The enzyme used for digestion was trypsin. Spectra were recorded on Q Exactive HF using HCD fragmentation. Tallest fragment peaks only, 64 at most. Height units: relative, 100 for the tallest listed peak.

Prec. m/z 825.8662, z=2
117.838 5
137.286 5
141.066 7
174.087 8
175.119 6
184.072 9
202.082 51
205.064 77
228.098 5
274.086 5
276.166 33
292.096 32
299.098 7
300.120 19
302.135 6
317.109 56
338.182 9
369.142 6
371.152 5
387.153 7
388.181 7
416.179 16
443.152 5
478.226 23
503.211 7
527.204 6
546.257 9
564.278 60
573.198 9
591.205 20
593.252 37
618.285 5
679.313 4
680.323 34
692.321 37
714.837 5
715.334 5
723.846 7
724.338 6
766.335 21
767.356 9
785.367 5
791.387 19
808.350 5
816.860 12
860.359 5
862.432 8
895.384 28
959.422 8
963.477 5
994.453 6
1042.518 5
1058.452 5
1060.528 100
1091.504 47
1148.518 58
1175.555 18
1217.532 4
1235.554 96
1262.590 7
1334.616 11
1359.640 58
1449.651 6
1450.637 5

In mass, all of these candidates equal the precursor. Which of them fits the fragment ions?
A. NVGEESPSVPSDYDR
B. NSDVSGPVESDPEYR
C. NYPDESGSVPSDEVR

B, peptide NSDVSGPVESDPEYR. Series b and y, matched ions: 1 for A, 18 for B and 1 for C.

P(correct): 99%
Peaks accounted for: y1 at 175.119, y2 at 338.182, y4 at 564.278, y5 at 679.313, y6 at 766.335, y7 at 895.384, y8 at 994.453, y9 at 1091.504, y9++ at 546.257, y10 at 1148.518, y11 at 1235.554, y11++ at 618.285, y12 at 1334.616, y13 at 1449.651, b2 at 202.082, b3 at 317.109, b4 at 416.179, b5 at 503.211, y11-H2O at 1217.532, b2-H2O at 184.072, b3-H2O at 299.098, a2 at 174.087, a4 at 388.181, precursor-H2O++ at 816.860, int(SDP) at 300.120, int(SDV) at 302.135